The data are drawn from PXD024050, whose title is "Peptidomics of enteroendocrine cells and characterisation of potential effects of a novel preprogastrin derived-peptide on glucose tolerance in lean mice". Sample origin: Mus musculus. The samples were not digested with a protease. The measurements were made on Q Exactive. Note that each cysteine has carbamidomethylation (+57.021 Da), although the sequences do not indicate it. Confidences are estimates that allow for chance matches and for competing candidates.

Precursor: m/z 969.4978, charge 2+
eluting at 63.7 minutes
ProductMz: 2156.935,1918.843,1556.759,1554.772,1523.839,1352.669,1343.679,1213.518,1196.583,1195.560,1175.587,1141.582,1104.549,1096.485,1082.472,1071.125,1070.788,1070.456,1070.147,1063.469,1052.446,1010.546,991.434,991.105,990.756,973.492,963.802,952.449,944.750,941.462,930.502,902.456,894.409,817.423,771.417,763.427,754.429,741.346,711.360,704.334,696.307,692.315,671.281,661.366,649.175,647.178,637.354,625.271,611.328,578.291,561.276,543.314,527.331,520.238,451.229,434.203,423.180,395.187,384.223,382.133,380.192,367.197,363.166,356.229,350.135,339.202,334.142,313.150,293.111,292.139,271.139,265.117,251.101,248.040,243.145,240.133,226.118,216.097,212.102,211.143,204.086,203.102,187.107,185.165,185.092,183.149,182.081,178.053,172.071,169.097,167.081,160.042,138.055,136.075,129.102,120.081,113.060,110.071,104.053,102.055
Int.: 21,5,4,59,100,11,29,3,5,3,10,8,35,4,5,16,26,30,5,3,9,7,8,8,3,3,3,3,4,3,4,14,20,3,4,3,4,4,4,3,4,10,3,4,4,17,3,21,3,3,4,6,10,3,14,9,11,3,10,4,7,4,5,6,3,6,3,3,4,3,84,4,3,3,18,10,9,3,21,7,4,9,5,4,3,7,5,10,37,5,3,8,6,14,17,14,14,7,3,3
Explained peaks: {"104.053": "M immonium", "110.071": "H immonium", "172.071": "b_2", "185.092": "y_2-H2O", "203.102": "y_2", "226.118": "int APG", "240.133": "int PAA", "243.145": "a_3", "271.139": "b_3", "292.139": "int PGH", "334.142": "y_3", "356.229": "a_4", "367.197": "b_4-NH3", "380.192": "int PNPA", "384.223": "b_4", "423.180": "int PGHM", "451.229": "int PNPAA", "561.276": "int PTAPGH", "578.291": "b_6-NH3", "625.271": "y_6", "696.307": "y_7", "817.423": "b_9-NH3", "894.409": "y_9", "1104.549": "y_11", "1175.587": "y_12", "1343.679": "y_14", "1554.772": "y_16"}
Match: GNVIPNPAAPLPTAPGHMPS
Conf.: firm
Molecular formula: C86H136N24O25S | Calculated mass: 1936.9829 Da | Bond coverage: 11 of 19 | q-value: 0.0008 | From protein: Protein transport protein Sec31A (Sec31a, Q3UPL0) | Species: Mus musculus